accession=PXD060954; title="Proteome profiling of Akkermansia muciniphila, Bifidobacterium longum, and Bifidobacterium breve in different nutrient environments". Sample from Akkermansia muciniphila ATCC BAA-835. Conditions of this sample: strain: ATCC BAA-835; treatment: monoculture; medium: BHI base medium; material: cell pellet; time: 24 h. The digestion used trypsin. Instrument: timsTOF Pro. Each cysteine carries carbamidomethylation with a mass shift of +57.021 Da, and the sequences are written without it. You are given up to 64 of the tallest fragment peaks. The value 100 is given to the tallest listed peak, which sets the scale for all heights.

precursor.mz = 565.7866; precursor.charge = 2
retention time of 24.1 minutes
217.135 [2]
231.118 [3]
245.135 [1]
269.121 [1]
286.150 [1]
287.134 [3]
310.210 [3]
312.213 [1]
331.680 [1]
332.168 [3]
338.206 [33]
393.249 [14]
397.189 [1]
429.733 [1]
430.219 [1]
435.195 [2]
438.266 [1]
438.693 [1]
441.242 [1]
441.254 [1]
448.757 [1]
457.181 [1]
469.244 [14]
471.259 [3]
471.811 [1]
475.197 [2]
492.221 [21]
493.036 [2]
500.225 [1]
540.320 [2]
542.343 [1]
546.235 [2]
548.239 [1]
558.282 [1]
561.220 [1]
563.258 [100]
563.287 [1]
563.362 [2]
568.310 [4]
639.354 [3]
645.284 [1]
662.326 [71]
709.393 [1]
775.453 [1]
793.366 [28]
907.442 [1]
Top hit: (-17.03)-QLLMVAGMER (confidence 0.99)
Molecular formula: C48H83N13O14S2; Calculated monoisotopic mass: 1129.5624 Da; Taxon: Akkermansia muciniphila
Annotated peaks:
435.20 → y3
492.22 → y4
563.26 → y5
662.33 → y6
793.37 → y7
397.19 → y7 2+
338.21 → b3
469.24 → b4
568.31 → b5
639.35 → b6
286.15 → y2-H2O
287.13 → y2-NH3
475.20 → y4-NH3
546.24 → y5-NH3
310.21 → a3
441.25 → a4
540.32 → a5